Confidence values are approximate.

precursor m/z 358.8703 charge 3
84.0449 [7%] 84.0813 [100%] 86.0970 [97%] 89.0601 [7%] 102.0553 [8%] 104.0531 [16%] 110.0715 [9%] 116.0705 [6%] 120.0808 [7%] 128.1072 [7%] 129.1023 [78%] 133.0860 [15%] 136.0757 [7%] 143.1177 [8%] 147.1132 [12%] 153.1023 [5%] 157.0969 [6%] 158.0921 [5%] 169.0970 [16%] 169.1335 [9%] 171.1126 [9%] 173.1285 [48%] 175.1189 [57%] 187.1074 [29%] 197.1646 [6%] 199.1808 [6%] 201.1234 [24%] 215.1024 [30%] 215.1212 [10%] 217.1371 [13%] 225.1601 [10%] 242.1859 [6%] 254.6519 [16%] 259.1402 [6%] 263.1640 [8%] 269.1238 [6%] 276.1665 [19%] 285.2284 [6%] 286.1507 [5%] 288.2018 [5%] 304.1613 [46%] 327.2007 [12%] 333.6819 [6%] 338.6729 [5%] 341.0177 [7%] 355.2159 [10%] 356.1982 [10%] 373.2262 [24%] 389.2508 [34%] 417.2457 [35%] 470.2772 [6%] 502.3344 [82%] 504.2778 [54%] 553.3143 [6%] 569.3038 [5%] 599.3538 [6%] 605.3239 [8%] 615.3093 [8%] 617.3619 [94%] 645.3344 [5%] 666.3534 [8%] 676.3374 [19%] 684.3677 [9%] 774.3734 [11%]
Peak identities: y1+ at 175.1189; y2+ at 304.1613; y3+ at 417.2457; y4+ at 504.2778; y5+ at 605.3239; b2+ at 242.1859; b3+ at 373.2262; b4+ at 470.2772; y1-NH3+ at 158.0921; y2-H2O+ at 286.1507; y6-H2O+ at 684.3677; b2-NH3+ at 225.1601; b3-H2O+ at 355.2159; b3-NH3+ at 356.1982; b5-H2O+ at 553.3143; immonium E-H2O at 84.0449; immonium K-NH3 at 84.0813; immonium L/I at 86.0970; immonium E at 102.0553; immonium M at 104.0531
Proposed peptide: KLMPTSLER
Estimated confidence: 0.99
Monoisotopic mass: 1073.5903 Da; Error: -1.2 ppm; Backbone bonds with an ion: 7 of 8; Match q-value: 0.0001; Precursor neutral mass: 1073.589 Da; Stretches of unproven order: K1-L2

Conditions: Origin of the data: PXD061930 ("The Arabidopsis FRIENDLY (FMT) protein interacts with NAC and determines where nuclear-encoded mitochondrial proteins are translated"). The specimen is from Arabidopsis thaliana. Digest: trypsin. Data acquired on Q Exactive Plus.